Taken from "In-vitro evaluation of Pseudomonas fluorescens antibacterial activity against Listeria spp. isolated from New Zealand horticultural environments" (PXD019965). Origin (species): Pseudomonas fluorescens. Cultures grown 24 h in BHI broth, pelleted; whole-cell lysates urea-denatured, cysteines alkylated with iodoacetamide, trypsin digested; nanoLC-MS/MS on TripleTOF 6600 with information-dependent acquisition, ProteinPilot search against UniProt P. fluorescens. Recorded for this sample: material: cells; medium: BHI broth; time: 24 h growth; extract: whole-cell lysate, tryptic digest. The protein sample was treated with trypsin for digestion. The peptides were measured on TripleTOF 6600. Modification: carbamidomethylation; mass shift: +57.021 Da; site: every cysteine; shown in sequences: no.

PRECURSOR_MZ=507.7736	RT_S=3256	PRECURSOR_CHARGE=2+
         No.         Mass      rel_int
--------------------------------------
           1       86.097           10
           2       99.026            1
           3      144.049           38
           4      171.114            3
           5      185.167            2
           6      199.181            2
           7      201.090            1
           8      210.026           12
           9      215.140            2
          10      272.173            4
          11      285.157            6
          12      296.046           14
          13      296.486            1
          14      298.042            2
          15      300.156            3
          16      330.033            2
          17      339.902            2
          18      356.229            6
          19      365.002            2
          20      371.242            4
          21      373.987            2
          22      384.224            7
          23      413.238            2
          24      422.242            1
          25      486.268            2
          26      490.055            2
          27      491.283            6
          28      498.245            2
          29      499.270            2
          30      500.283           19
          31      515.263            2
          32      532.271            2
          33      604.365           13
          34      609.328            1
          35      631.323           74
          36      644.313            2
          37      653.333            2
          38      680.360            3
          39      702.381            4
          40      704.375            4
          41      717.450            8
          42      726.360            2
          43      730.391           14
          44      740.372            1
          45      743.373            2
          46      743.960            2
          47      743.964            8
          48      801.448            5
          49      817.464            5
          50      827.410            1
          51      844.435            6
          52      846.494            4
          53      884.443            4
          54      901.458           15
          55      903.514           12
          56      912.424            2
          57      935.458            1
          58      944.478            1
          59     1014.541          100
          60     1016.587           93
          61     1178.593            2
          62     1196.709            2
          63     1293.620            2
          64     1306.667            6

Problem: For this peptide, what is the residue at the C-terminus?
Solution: That is arginine (R).

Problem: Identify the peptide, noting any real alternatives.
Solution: LGNVMEVPR
Estimated confidence: almost certain

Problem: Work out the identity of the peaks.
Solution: parent 1014.54 | y5 631.32 | y4 500.28 | y8 901.46 | y6 730.39 | imm. L/I 86.10 | b4 384.22 | y7 844.44 | b3 285.16 | a4 356.23 | y3 371.24 | y8-NH3 884.44 | y2 272.17 | b2 171.11 | b5 515.26 | b7-NH3 726.36 | parent-NH3++ 499.27 | b5-NH3 498.25 | b6 644.31 | b7 743.37 | y7-NH3 827.41

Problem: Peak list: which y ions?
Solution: y2, y3, y4, y5, y6, y7 and y8.